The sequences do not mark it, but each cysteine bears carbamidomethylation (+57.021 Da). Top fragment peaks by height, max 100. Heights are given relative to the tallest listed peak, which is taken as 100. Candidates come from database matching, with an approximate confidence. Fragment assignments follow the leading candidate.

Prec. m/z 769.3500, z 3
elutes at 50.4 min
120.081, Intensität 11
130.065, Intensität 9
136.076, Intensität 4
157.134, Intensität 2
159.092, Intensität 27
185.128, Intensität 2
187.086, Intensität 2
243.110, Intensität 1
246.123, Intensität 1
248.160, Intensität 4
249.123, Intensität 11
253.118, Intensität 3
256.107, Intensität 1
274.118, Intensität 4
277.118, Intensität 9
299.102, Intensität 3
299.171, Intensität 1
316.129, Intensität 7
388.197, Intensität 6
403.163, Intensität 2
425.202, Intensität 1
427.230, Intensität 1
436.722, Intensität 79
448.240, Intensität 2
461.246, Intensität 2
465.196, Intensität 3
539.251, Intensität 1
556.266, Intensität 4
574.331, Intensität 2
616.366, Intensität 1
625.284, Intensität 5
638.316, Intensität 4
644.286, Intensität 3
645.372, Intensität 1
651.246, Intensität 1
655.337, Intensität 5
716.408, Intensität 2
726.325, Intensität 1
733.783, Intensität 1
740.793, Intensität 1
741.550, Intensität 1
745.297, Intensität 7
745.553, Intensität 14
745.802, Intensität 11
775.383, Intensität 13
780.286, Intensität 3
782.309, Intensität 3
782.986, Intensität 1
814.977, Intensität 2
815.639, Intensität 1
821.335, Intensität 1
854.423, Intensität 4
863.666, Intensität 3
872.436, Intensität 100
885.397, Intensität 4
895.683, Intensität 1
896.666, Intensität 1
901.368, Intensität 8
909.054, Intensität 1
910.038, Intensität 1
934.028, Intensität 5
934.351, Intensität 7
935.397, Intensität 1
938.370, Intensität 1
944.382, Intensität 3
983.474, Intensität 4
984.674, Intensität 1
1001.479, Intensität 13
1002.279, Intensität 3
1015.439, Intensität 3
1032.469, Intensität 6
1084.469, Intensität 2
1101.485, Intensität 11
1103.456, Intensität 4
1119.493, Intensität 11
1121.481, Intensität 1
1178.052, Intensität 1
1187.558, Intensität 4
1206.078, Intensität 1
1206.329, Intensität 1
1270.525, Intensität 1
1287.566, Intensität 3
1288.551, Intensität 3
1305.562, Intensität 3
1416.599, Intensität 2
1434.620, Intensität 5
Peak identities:
| m/z | ion |
|---|---|
| 120.081 | F immonium |
| 157.134 | a2 |
| 159.092 | W immonium |
| 185.128 | b2 |
| 243.110 | int NGA |
| 246.123 | int SW-CO |
| 248.160 | y2 |
| 256.107 | int SW-H2O |
| 274.118 | int SW |
| 299.171 | b3 |
| 316.129 | int WE |
| 388.197 | y7^2+ |
| 403.163 | int SWE |
| 425.202 | int EPPT |
| 427.230 | b5 |
| 436.722 | y8^2+ |
| 448.240 | y4 |
| 539.251 | b6-NH3 |
| 625.284 | int PPTEAE |
| 638.316 | b7-NH3 |
| 655.337 | b7 |
| 775.383 | y7 |
| 854.423 | y8-H2O |
| 872.436 | y8 |
| 885.397 | b9 |
| 983.474 | y9-H2O |
| 1001.479 | y9 |
| 1015.439 | b10-NH3 |
| 1032.469 | b10 |
| 1101.485 | b11-H2O |
| 1119.493 | b11 |
| 1187.558 | y10 |
| 1287.566 | b12-H2O |
| 1288.551 | b12-NH3 |
| 1416.599 | b13-H2O |
| 1434.620 | b13 |
Assignment: ALNGAEVDDFSWEPPTEAETK
Confidence in the match: very strong, 99%
Calculated monoisotopic mass: 2305.0386 Da
From protein: Protein ZNRD2 (ZNRD2, O60232)
Protein's organism: Homo sapiens
Residues whose order the peaks leave open: A1-L2, G4-A5, E6-V7, P15-E17, A18-E19, T20-K21

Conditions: Material from Homo sapiens was analysed. The protease used was trypsin. Method used for fragmentation: HCD.